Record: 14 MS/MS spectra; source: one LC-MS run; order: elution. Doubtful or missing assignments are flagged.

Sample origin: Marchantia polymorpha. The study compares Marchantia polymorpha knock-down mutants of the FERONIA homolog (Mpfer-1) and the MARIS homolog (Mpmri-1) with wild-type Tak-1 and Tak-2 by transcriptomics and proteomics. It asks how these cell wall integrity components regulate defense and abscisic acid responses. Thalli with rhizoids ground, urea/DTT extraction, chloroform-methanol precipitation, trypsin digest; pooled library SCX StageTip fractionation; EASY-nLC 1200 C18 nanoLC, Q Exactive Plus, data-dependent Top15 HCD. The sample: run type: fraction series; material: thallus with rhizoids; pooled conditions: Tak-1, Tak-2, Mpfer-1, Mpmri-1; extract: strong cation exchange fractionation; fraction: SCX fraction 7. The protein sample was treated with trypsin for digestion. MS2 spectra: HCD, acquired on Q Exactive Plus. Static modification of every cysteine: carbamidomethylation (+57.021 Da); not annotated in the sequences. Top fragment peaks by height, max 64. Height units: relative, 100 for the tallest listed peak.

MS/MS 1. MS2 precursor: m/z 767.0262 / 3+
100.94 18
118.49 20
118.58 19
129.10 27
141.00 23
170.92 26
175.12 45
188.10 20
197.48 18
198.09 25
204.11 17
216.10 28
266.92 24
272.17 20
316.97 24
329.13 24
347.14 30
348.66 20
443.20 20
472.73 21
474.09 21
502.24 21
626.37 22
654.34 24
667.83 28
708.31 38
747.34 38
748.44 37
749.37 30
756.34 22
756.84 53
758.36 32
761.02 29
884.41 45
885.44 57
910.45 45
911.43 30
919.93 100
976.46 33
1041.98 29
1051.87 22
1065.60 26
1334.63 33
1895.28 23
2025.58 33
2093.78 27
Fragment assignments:
* 175.12 = y(1) +R
* 272.17 = y(2) +P
* 885.44 = y(9)
* 1334.63 = y(13)
* 667.83 = y(13)++
* 884.41 = y(17)++
* 919.93 = y(18)++ +A
* 976.46 = y(19)++ +I
* 1041.98 = y(20)++ +M
* 216.10 = b(2) +QS
* 347.14 = b(3) +M
* 911.43 = y(18)-NH3++
* 198.09 = b(2)-H2O
* 329.13 = b(3)-H2O
* 443.20 = b(4)-NH3
* 188.10 = a(2)
* 761.02 = p-NH3+++
Putative peptide: QSMIATGM[+15.9949]QPSHQAASQAANPR isolated at M+1, probability 0.90
Elemental formula: C92H152N32O33S2 | Theoretical neutral mass: 2297.0641 Da | Intensity explained: 44% | Neutral mass: 2298.057 Da (M+1 peak)

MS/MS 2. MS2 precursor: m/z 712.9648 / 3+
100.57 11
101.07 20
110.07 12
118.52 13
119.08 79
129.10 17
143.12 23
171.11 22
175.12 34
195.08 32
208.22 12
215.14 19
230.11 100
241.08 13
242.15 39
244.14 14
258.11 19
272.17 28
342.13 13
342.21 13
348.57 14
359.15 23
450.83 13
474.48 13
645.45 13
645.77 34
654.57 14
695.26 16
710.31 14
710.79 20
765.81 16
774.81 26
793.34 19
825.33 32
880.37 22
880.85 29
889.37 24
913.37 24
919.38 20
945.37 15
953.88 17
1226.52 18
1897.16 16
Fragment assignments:
* 175.12 = y(1) +R
* 919.38 = y(7)
* 645.77 = y(11)++
* 710.31 = y(12)++ +E
* 774.81 = y(13)++ +E
* 825.33 = y(14)++ +T
* 889.37 = y(15)++ +Q
* 953.88 = y(16)++ +E
* 230.11 = b(2) +TQ
* 359.15 = b(3) +E
* 765.81 = y(13)-H2O++
* 793.34 = y(14)-CH4SO++
* 880.37 = y(15)-H2O++
* 880.85 = y(15)-NH3++
* 945.37 = y(16)-NH3++
* 342.13 = b(3)-NH3
* 258.11 = QE internal
* 101.07 = immonium Q
* 110.07 = immonium H
Putative peptide: TQEQTEEGGAWHEM[+15.9949]AMER isolated at M+1, probability 0.60 / TQEQTEEGGAWHEMAM[+15.9949]ER isolated at M+1, probability 0.25
Same sequence; the site is what is uncertain.
Neutral mass: 2135.873 Da (M+1 peak)

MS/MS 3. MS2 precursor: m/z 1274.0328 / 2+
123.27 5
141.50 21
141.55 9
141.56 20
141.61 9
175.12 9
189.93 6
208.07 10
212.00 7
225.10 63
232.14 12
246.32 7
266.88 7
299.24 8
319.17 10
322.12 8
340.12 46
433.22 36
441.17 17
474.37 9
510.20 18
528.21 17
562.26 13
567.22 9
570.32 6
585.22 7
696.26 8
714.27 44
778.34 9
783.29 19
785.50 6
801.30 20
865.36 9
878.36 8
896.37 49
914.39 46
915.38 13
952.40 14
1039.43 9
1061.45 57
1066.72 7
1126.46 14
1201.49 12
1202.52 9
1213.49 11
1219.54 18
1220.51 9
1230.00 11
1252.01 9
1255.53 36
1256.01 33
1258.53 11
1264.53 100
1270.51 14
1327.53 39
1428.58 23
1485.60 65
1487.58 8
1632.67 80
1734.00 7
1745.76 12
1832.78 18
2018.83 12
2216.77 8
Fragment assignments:
* 175.12 = y(1) +R
* 232.14 = y(2) +G
* 319.17 = y(3) +S
* 433.22 = y(5) +GG
* 562.26 = y(6) +E
* 778.34 = y(8) +SE
* 865.36 = y(9) +S
* 952.40 = y(10) +S
* 1039.43 = y(11) +S
* 1126.46 = y(12) +S
* 1213.49 = y(13) +S
* 1270.51 = y(14) +G
* 1327.53 = y(15) +G
* 1428.58 = y(16) +T
* 1485.60 = y(17) +G
* 1632.67 = y(18) +F
* 1745.76 = y(19) +I
* 1832.78 = y(20) +S
* 2018.83 = y(22) +GE
* 1230.00 = y(26)++
* 225.10 = b(2) +SH
* 340.12 = b(3) +D
* 441.17 = b(4) +T
* 528.21 = b(5) +S
* 585.22 = b(6) +G
* 714.27 = b(7) +E
* 801.30 = b(8) +S
* 914.39 = b(9) +I
* 1061.45 = b(10) +F
* 1219.54 = b(12) +GT
* 322.12 = b(3)-H2O
* 510.20 = b(5)-H2O
* 567.22 = b(6)-H2O
* 696.26 = b(7)-H2O
* 783.29 = b(8)-H2O
* 896.37 = b(9)-H2O
* 1201.49 = b(12)-H2O
* 1258.53 = b(13)-H2O
* 1264.53 = p-H2O++
Putative peptide: SHDTSGESIFGTGGSSSSSSEEGGSGR isolated at M+1, probability 0.99
Elemental formula: C98H152N32O48 | Theoretical neutral mass: 2545.0437 Da | Intensity explained: 78% | Neutral mass: 2546.051 Da (M+1 peak)

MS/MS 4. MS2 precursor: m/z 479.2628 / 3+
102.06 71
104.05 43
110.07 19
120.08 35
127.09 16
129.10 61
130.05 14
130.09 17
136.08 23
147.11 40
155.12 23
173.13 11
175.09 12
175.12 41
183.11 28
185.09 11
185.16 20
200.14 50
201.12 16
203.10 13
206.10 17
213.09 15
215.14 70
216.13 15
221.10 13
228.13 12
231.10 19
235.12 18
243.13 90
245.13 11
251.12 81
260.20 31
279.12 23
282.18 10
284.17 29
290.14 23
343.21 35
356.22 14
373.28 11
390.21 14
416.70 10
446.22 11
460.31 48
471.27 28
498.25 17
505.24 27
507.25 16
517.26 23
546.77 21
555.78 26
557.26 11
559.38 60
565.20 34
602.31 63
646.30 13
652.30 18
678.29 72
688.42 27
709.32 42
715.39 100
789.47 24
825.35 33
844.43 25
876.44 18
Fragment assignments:
* 147.11 = y(1) +K
* 260.20 = y(2) +L
* 373.28 = y(3) +L
* 460.31 = y(4) +S
* 559.38 = y(5) +V
* 688.42 = y(6) +E
* 789.47 = y(7) +T
* 216.13 = b(2) +SK
* 446.22 = b(4) +ET
* 517.26 = b(5) +A
* 646.30 = b(6) +E
* 129.10 = y(1)-H2O
* 130.09 = y(1)-NH3
* 102.06 = immonium E
Putative peptide: SKETAETEVSLLK isolated at M+1, probability 0.99
Elemental formula: C61H107N15O24 | Theoretical neutral mass: 1433.7613 Da | Intensity explained: 24% | Neutral mass: 1434.767 Da (M+1 peak)

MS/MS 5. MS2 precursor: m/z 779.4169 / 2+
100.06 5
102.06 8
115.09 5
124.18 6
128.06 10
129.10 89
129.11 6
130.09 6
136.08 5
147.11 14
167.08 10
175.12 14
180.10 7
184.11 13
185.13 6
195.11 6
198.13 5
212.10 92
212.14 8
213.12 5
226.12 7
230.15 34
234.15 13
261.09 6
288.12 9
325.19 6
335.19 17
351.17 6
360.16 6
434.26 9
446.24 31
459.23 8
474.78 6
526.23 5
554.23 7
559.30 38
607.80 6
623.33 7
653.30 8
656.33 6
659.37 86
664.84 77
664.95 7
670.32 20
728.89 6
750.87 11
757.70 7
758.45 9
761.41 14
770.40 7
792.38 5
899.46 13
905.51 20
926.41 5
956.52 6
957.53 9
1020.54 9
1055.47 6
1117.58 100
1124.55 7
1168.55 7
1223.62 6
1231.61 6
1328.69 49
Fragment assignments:
* 147.11 = y(1) +K
* 234.15 = y(2) +S
* 335.19 = y(3) +T
* 434.26 = y(4) +V
* 659.37 = y(6) +PQ
* 905.51 = y(8) +FV
* 1020.54 = y(9) +D
* 1117.58 = y(10) +P
* 559.30 = y(10)++
* 1328.69 = y(12) +PN
* 664.84 = y(12)++
* 728.89 = y(13)++ +K
* 230.15 = b(2) +TK
* 899.46 = b(8)
* 129.10 = y(1)-H2O
* 130.09 = y(1)-NH3
* 607.80 = y(11)-NH3++
* 656.33 = y(12)-NH3++
* 212.14 = b(2)-H2O
* 213.12 = b(2)-NH3
* 184.11 = PN-CO internal
* 198.13 = PQ-CO internal
* 212.10 = PN internal
* 226.12 = PQ internal
* 325.19 = VPQ internal
* 360.16 = PDF internal
* 459.23 = PDFV internal
* 670.32 = PNPDFV internal
Putative peptide: TKPNPDFVPQVTSK, probability 0.99
Elemental formula: C70H112N18O22 | Theoretical neutral mass: 1556.8199 Da | Intensity explained: 73% | Neutral mass: 1556.819 Da

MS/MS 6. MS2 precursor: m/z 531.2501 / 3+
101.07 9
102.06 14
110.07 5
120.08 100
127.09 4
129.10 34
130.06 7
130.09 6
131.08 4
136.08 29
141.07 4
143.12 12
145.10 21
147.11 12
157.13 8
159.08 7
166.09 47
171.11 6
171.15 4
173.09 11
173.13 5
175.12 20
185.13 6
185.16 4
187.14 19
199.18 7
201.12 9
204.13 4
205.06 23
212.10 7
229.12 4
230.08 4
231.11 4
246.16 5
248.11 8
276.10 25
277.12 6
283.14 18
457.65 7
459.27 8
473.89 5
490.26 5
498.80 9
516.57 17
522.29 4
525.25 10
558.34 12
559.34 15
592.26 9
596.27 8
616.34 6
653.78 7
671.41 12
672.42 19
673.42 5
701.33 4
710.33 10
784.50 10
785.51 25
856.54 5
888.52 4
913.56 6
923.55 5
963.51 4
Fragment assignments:
* 175.12 = y(1) +R
* 246.16 = y(2) +A
* 616.34 = y(5) +QEI
* 596.27 = y(10)++
* 653.78 = y(11)++ +D
* 710.33 = y(12)++ +L
* 473.89 = y(12)+++
* 173.09 = b(2) +TA
* 701.33 = y(12)-H2O++
* 145.10 = a(2)
* 525.25 = p-H2O+++
* 101.07 = immonium Q
* 102.06 = immonium E
* 110.07 = immonium H
Putative peptide: TALDSLAEHQEIAR with a calcium ion in place of two protons (+37.947 Da); the site is not settled, probability 0.40
Neutral mass: 1590.728 Da

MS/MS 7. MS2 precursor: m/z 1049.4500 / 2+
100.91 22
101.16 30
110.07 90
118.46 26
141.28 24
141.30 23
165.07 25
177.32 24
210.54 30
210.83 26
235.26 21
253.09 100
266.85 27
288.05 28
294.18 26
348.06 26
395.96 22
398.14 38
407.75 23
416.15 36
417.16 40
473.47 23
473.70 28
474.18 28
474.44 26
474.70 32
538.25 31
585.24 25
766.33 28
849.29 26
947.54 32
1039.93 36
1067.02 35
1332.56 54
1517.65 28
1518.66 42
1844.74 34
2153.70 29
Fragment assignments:
* 294.18 = y(2) +FK
* 538.25 = y(4) +DE
* 1517.65 = y(13)
* 253.09 = b(2) +HD
* 416.15 = b(3) +Y
* 398.14 = b(3)-H2O
* 1039.93 = p-NH3++
* 474.18 = EQTD internal
* 110.07 = immonium H
* 1518.66 = y(13) iso1
Putative peptide: HDYYSVGTYNEQTDEFK isolated at M+2, probability 0.60 / HDYYSVGTYN[+0.9840]EQTDEFK isolated at M+1, probability 0.20 / HDYYSVGTYNEQ[+0.9840]TDEFK isolated at M+1, probability 0.05
A deamidated peptide is hard to tell from a heavier isotope of the unmodified one.
Neutral mass: 2096.885 Da (M+2 peak)

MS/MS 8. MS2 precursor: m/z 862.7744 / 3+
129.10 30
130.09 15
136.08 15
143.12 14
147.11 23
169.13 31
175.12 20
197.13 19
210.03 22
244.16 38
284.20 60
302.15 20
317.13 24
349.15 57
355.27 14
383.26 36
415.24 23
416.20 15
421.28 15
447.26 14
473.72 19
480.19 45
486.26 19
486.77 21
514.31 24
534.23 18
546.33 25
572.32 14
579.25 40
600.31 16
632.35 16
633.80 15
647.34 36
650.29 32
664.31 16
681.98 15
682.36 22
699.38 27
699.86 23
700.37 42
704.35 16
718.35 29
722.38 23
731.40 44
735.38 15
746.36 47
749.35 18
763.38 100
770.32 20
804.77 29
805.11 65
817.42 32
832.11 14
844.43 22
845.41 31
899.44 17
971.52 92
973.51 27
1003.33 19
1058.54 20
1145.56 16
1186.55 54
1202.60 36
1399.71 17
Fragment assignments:
* 175.12 = y(1) +R
* 647.34 = y(6)
* 971.52 = y(9) +PNI
* 486.26 = y(9)++
* 1058.54 = y(10) +S
* 1145.56 = y(11) +S
* 1202.60 = y(12) +G
* 699.86 = y(14)++ +PV
* 699.38 = b(7)
* 899.44 = b(9) +AE
* 1186.55 = b(12) +GTE
* 633.80 = b(13)-NH3++
* 700.37 = y(14)++ iso1
Putative peptide: SKEGPLSAEGTEPVGSSPNINSAISR isolated at M+2, probability 0.90
Elemental formula: C107H178N32O42 | Theoretical neutral mass: 2583.2776 Da | Intensity explained: 23% | Neutral mass: 2585.301 Da (M+2 peak)

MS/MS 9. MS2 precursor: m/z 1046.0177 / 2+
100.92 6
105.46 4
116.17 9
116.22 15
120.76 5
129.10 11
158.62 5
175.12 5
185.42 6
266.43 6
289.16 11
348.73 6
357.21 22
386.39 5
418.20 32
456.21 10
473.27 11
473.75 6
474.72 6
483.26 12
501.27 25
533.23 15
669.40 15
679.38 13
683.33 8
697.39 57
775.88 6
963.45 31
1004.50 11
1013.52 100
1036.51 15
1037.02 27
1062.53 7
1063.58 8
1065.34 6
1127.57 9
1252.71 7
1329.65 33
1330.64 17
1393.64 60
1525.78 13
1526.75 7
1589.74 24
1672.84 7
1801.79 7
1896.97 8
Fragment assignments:
* 175.12 = y(1) +R
* 289.16 = y(3) +GG
* 418.20 = y(4) +E
* 533.23 = y(5) +D
* 963.45 = y(9)
* 1062.53 = y(10) +V
* 1393.64 = y(13) +PSM[+15.9949]
* 1589.74 = y(15) +PV
* 357.21 = b(3) +KLD
* 501.27 = b(5) +GS
* 697.39 = b(7) +PV
* 1127.57 = b(11)
* 1672.84 = b(16)
* 1329.65 = y(13)-CH4SO
* 483.26 = b(5)-H2O
* 679.38 = b(7)-H2O
* 1063.58 = b(11)-CH4SO
* 473.27 = a(5)
* 669.40 = a(7)
* 1013.52 = p-CH4SO++
* 1036.51 = p-H2O++
* 1037.02 = p-NH3++
Putative peptide: KLDGSPVPSM[+15.9949]VPYAVDEGGR isolated at M+1, probability 0.90
Elemental formula: C90H144N24O31S | Theoretical neutral mass: 2089.0150 Da | Intensity explained: 74% | Neutral mass: 2090.021 Da (M+1 peak)

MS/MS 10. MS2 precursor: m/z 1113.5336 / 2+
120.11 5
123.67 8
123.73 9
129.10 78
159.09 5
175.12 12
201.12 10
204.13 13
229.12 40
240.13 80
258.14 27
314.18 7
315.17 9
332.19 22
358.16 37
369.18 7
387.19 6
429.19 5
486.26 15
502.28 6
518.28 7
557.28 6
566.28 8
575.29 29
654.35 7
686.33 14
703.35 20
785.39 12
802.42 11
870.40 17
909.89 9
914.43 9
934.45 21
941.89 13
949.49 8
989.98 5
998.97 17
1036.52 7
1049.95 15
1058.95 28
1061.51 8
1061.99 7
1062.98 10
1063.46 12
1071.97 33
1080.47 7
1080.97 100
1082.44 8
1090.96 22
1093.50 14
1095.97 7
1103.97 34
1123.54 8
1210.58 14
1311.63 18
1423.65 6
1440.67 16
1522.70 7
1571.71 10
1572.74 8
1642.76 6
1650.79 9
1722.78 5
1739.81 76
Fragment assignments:
* 204.13 = y(2) +GK
* 332.19 = y(3) +Q
* 518.28 = y(4) +W
* 575.29 = y(5) +G
* 703.35 = y(6) +Q
* 802.42 = y(7) +V
* 949.49 = y(8) +F
* 1036.52 = y(9) +S
* 1123.54 = y(10) +S
* 1210.58 = y(11) +S
* 1311.63 = y(12) +T
* 1440.67 = y(13) +E
* 1571.71 = y(14) +M
* 1642.76 = y(15) +A
* 1739.81 = y(16) +P
* 870.40 = y(16)++
* 934.45 = y(17)++ +K
* 998.97 = y(18)++ +E
* 229.12 = b(2) +VE
* 358.16 = b(3) +E
* 486.26 = b(4) +K
* 654.35 = b(6) +PA
* 785.39 = b(7) +M
* 914.43 = b(8) +E
* 1423.65 = b(13)
* 1522.70 = b(14) +V
* 129.10 = y(1)-H2O
* 314.18 = y(3)-H2O
* 315.17 = y(3)-NH3
* 686.33 = y(6)-NH3
* 1722.78 = y(16)-NH3
* 989.98 = y(18)-H2O++
* 566.28 = b(5)-NH3
* 201.12 = a(2)
* 240.13 = EK-H2O internal
* 258.14 = EK internal
* 369.18 = EEK-H2O internal
* 387.19 = EEK internal
* 429.19 = GWQG internal
* 159.09 = immonium W
Putative peptide: VEEKPAMETSSSFVQGWQGK isolated at M+1, probability 0.99
Elemental formula: C97H149N25O33S | Theoretical neutral mass: 2224.0470 Da | Intensity explained: 65% | Neutral mass: 2225.053 Da (M+1 peak)

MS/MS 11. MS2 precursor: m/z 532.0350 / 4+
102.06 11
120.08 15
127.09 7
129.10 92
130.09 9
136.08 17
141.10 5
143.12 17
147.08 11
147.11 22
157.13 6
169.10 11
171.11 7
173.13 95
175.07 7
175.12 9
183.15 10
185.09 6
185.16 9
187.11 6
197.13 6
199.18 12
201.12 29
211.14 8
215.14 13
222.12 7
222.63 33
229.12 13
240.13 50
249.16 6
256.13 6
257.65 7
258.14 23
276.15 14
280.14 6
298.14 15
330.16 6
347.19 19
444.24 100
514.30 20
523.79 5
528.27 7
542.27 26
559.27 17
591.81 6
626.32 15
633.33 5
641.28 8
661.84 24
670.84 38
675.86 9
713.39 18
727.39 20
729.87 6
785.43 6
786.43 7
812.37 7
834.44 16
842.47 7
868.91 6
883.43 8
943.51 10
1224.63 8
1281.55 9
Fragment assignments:
* 147.11 = y(1) +K
* 276.15 = y(2) +E
* 347.19 = y(3) +A
* 444.24 = y(4) +P
* 222.63 = y(4)++
* 559.27 = y(5) +D
* 280.14 = y(5)++
* 785.43 = y(7) +LL
* 842.47 = y(8) +G
* 943.51 = y(9) +T
* 834.44 = y(15)++
* 201.12 = b(2) +SI
* 330.16 = b(3) +E
* 542.27 = b(9)++
* 591.81 = b(10)++ +V
* 670.84 = b(12)++ +TG
* 727.39 = b(13)++ +L
* 129.10 = y(1)-H2O
* 130.09 = y(1)-NH3
* 258.14 = y(2)-H2O
* 633.33 = b(11)-H2O++
* 661.84 = b(12)-H2O++
* 173.13 = a(2)
* 141.10 = PA-CO internal
* 143.12 = GL-CO internal
* 169.10 = PA internal
* 171.11 = GL internal
* 183.15 = PI-CO internal
* 211.14 = PI internal
* 229.12 = LD internal
* 298.14 = PAE internal
* 102.06 = immonium E
* 136.08 = immonium Y
Putative peptide: SIEKPIYN[+0.9840]HVTGLLDPAEK, probability 0.90
Elemental formula: C96H153N23O31 | Theoretical neutral mass: 2124.1103 Da | Intensity explained: 70% | Neutral mass: 2124.111 Da

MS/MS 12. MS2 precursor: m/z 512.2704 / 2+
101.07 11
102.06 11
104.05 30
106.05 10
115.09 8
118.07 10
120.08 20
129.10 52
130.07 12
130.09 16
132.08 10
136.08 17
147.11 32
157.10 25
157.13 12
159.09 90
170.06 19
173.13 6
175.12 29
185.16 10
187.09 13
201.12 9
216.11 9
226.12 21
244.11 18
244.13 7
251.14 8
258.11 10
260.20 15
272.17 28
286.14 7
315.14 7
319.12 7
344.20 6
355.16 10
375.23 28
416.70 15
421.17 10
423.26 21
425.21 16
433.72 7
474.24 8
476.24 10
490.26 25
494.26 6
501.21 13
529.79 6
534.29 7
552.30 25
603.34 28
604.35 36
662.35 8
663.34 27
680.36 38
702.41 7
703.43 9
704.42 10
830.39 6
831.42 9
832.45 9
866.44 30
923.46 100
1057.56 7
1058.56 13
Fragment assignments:
* 147.11 = y(1) +K
* 260.20 = y(2) +L
* 423.26 = y(3) +Y
* 552.30 = y(4) +E
* 680.36 = y(5) +Q
* 866.44 = y(6) +W
* 433.72 = y(6)++
* 923.46 = y(7) +G
* 157.10 = b(2) +VG
* 130.09 = y(1)-NH3
* 534.29 = y(4)-H2O
* 662.35 = y(5)-H2O
* 663.34 = y(5)-NH3
* 425.21 = y(6)-NH3++
* 129.10 = a(2)
* 216.11 = GW-CO internal
* 244.11 = GW internal
* 258.11 = QE internal
* 315.14 = WQ internal
* 421.17 = QEY internal
* 501.21 = GWQE internal
* 101.07 = immonium Q
* 102.06 = immonium E
* 136.08 = immonium Y
* 159.09 = immonium W
Putative peptide: VGWQEYLK isolated at M+1, probability 0.99
Elemental formula: C49H71N11O13 | Theoretical neutral mass: 1021.5233 Da | Intensity explained: 54% | Neutral mass: 1022.526 Da (M+1 peak)

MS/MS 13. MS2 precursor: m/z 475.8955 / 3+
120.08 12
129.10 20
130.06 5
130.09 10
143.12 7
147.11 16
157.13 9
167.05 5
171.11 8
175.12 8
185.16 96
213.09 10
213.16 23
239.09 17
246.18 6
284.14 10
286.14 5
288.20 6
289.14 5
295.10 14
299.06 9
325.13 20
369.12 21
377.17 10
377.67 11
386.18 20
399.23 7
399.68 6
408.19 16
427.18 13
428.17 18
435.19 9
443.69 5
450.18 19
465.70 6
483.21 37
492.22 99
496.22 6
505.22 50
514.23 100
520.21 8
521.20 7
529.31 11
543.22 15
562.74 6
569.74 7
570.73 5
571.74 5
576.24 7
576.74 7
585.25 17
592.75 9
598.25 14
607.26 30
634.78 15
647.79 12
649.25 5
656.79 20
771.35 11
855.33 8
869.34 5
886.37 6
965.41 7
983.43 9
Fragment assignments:
* 147.11 = y(1) +K
* 246.18 = y(2) +V
* 529.31 = y(4) +PW
* 465.70 = y(7)++ +D[+37.9469]FT
* 514.23 = y(8)++ +P
* 571.74 = y(9)++ +D
* 607.26 = y(10)++ +A
* 656.79 = y(11)++ +V
* 213.16 = b(2) +LV
* 649.25 = b(6)
* 129.10 = y(1)-H2O
* 130.09 = y(1)-NH3
* 505.22 = y(8)-H2O++
* 562.74 = y(9)-H2O++
* 598.25 = y(10)-H2O++
* 647.79 = y(11)-H2O++
* 185.16 = a(2)
* 143.12 = VA-CO internal
* 171.11 = VA internal
* 213.09 = DP internal
* 284.14 = PW internal
* 286.14 = VAD internal
* 120.08 = immonium F
Putative peptide: LVADPDFTPWVK + a calcium ion in place of two protons (+37.947 Da) (site open), probability 0.90
Neutral mass: 1424.665 Da

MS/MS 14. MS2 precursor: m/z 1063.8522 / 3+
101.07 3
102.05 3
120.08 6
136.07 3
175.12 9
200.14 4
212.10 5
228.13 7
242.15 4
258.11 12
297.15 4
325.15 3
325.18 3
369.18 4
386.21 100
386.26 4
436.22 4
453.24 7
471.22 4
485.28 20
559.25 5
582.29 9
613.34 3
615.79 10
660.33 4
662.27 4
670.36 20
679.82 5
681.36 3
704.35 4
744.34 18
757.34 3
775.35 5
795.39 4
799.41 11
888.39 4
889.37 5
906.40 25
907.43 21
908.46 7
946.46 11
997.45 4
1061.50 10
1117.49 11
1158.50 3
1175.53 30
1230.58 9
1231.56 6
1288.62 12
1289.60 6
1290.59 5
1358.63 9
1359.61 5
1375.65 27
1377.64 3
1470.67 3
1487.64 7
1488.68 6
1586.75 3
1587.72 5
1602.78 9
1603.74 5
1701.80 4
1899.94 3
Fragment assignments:
* 175.12 = y(1) +R
* 386.21 = y(3) +PN
* 485.28 = y(4) +V
* 613.34 = y(5) +Q
* 670.36 = y(6) +G
* 799.41 = y(7) +E
* 946.46 = y(8) +F
* 1061.50 = y(9) +D
* 1175.53 = y(10) +N
* 1288.62 = y(11) +I
* 1375.65 = y(12) +S
* 1602.78 = y(14) +NL
* 660.33 = b(6)
* 775.35 = b(7) +D
* 906.40 = b(8) +M
* 1117.49 = b(10) +PN
* 1230.58 = b(11) +L
* 1358.63 = b(12) +Q
* 1586.75 = b(14) +EV
* 369.18 = y(3)-NH3
* 1158.50 = y(10)-NH3
* 679.82 = y(12)-NH3++
* 907.43 = y(16)-NH3++
* 757.34 = b(7)-H2O
* 888.39 = b(8)-H2O
* 889.37 = b(8)-NH3
* 1470.67 = b(13)-NH3
* 200.14 = NL-CO internal
* 212.10 = PN internal
* 228.13 = NL internal
* 242.15 = LQ internal
* 258.11 = QE internal
* 325.18 = PNL internal
* 453.24 = PNLQ internal
* 471.22 = QEVN internal
* 582.29 = PNLQE internal
* 662.27 = PSTFND internal
* 681.36 = PNLQEV internal
* 101.07 = immonium Q
* 102.05 = immonium E
* 120.08 = immonium F
Putative peptide: LPSTFNDMPNLQEVNLSINDFEGQVPNR isolated at M+1, probability 0.98
Elemental formula: C138H214N38O47S | Theoretical neutral mass: 3187.5244 Da | Intensity explained: 79% | Neutral mass: 3188.535 Da (M+1 peak)